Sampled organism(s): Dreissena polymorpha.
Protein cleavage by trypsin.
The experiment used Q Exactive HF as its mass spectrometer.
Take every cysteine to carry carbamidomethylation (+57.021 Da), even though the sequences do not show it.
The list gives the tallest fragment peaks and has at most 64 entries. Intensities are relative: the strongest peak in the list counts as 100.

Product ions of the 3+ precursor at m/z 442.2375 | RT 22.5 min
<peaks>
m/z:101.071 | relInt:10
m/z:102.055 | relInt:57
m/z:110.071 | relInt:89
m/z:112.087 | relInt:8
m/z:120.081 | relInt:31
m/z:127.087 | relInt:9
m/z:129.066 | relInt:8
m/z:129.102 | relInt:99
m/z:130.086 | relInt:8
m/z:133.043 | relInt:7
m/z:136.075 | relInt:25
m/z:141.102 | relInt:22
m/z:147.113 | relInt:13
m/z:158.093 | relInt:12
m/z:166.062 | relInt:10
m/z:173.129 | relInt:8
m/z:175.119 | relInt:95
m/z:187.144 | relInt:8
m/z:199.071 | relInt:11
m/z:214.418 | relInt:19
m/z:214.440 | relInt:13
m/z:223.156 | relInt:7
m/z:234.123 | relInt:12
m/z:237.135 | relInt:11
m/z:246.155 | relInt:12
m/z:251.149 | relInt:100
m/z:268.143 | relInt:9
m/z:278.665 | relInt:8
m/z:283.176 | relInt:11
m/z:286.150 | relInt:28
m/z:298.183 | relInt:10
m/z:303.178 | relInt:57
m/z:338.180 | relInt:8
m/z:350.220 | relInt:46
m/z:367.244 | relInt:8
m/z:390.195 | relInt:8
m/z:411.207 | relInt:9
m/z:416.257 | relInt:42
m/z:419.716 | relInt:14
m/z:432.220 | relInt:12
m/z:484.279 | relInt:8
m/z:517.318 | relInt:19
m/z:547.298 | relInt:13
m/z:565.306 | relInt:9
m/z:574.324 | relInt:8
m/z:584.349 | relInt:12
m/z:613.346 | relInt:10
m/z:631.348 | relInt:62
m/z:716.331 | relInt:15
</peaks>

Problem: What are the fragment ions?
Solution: 101.071: immonium Q, 102.055: immonium E, 110.071: immonium H, 112.087: immonium R-NH3, 158.093: y1-NH3, 175.119: y1, 223.156: a2, 237.135: HV internal, 251.149: b2, 278.665: y5-H2O++, 286.150: y2-NH3, 303.178: y2, 350.220: b3, 416.257: y3, 517.318: y4, 547.298: b5-H2O, 565.306: b5, 574.324: y5, 613.346: y6-H2O, 631.348: y6

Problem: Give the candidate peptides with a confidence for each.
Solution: LHVQSEGGTIQR
Estimated confidence: 99%

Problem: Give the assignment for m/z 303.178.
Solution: The m/z 303.178 peak is y2, meaning the last 2 residues (QR), charge 1+.